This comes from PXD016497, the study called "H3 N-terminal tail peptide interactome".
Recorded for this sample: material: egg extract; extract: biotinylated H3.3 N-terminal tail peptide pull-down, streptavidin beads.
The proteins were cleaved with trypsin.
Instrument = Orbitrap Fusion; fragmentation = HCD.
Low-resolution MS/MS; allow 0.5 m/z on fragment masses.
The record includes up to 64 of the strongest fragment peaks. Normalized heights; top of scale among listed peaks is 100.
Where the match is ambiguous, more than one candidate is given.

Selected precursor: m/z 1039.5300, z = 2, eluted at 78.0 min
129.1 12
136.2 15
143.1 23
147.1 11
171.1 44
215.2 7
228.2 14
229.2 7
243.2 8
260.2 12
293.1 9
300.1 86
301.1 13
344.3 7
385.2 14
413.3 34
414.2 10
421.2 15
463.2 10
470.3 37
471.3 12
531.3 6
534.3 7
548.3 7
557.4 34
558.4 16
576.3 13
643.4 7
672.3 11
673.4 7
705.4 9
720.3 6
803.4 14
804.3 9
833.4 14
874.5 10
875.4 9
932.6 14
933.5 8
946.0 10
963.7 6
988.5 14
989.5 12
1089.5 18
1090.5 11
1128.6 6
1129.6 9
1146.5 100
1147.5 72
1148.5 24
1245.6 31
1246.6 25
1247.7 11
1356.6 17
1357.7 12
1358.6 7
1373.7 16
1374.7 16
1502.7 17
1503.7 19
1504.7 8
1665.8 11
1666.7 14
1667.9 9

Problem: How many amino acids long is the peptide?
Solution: It has 19 residues.

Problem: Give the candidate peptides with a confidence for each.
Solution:
* AVEIYEQVGTNAMDSPLLK (prob. 0.99)

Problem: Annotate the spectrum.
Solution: 147.1 = y1 +K, 260.2 = y2 +L, 470.3 = y4 +PL, 557.4 = y5 +S, 672.3 = y6 +D, 803.4 = y7 +M, 874.5 = y8 +A, 988.5 = y9 +N, 1089.5 = y10 +T, 1146.5 = y11 +G, 1245.6 = y12 +V, 1373.7 = y13 +Q, 1502.7 = y14 +E, 1665.8 = y15 +Y, 171.1 = b2 +AV, 300.1 = b3 +E, 413.3 = b4 +I, 576.3 = b5 +Y, 705.4 = b6 +E, 833.4 = b7 +Q, 932.6 = b8 +V, 129.1 = y1-H2O, 243.2 = y2-NH3, 1128.6 = y11-H2O, 1129.6 = y11-NH3, 1356.6 = y13-NH3, 1503.7 = b14-H2O, 143.1 = a2, 385.2 = a4, 548.3 = a5, 136.2 = imm. Y, 414.2 = b4+i, 471.3 = y4+i, 804.3 = y7+i, 933.5 = b8+i, 1147.5 = y11+i, 1246.6 = y12+i, 1357.7 = y13-NH3+i, 1374.7 = y13+i, 1504.7 = b14-H2O+i, 1666.7 = y15+i

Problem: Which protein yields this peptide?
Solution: NSF attachment protein beta S homeolog isoform X1 (napb.S, A0A8J0TEW1), residues 239 to 257 (other genes whose proteins hold it: 2).

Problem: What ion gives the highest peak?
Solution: The peak at m/z 1146.5 comes from y11, that is, the last 11 residues (GTNAMDSPLLK), charge 1+.

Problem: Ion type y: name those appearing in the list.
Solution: y1, y2, y4, y5, y6, y7, y8, y9, y10, y11, y12, y13, y14 and y15.